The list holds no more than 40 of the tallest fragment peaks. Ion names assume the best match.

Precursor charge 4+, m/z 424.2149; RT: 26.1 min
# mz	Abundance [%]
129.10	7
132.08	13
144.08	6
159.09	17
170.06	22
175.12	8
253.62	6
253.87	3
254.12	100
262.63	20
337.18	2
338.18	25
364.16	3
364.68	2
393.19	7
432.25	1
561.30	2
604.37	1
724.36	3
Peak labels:
175.12: y1
432.25: y3
561.30: y4
724.36: y5
Ranked matches:
1. TKPADEQSIYEKER, 90%
Modified residues: none; Theoretical neutral mass: 1692.8319 Da; Precursor error: -0.8 ppm; Intensity explained: 5%; From protein: SWI/SNF-related matrix-associated actin-dependent regulator of chromatin subfamily A containing DEAD/H box 1 (Smarcad1, Q04692); Protein positions: 689-702; Protein's organism: Mus musculus; Observed mass: 1692.830 Da; Residues the ladder does not order: T1-I9, K12-E13

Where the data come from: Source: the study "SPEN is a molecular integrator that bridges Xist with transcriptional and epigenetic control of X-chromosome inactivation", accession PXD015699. The sample comes from Mus musculus. Conditions of this sample: material: nuclear extract; extract: GFP-trap immunoprecipitate. Protease: trypsin. Fragment spectra were generated by HCD and measured on Q Exactive HF-X.